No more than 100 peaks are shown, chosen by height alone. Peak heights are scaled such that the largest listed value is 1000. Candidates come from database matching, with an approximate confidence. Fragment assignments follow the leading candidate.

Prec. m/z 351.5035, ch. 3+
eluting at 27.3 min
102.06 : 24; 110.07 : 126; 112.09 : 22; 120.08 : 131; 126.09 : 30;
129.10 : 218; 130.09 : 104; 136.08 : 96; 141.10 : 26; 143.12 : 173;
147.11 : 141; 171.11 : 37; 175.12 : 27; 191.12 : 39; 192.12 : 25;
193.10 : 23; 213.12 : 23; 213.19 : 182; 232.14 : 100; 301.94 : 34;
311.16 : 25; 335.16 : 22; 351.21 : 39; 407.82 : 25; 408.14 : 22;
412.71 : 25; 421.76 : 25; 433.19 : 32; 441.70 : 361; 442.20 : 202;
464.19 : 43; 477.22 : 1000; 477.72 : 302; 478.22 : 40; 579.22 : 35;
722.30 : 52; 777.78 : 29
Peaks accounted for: 175.12 is y1 +R; 232.14 is y2 +G; 464.19 is y4 +CE; 579.22 is y5 +D; 441.70 is y7 2+ +FR; 477.22 is y8 2+ +A; 171.11 is b2 +VA; 433.19 is y7-NH3 2+; 143.12 is a2; 102.06 is imm. E; 112.09 is imm. R-NH3; 120.08 is imm. F; 442.20 is y7 2+ M+1; 477.72 is y8 2+ M+1; 478.22 is y8 2+ M+2
Peptide: VAFRDCEGR - 99%
PTMs: none
Calculated monoisotopic mass: 1051.4869 Da
Share of listed intensity explained: 66%
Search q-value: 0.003
Source protein: Fascin (Fscn1, Q61553)
Species: Mus musculus
Neutral mass: 1051.489 Da

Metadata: Sampled organism(s): Mus musculus. Conditions of this sample: strain: C57BL/10J; extract: SDS lysate, MED FASP LysC and trypsin digest. Proteolytic enzyme: trypsin. The fragmentation method was HCD, and the measurements were made on Q Exactive HF.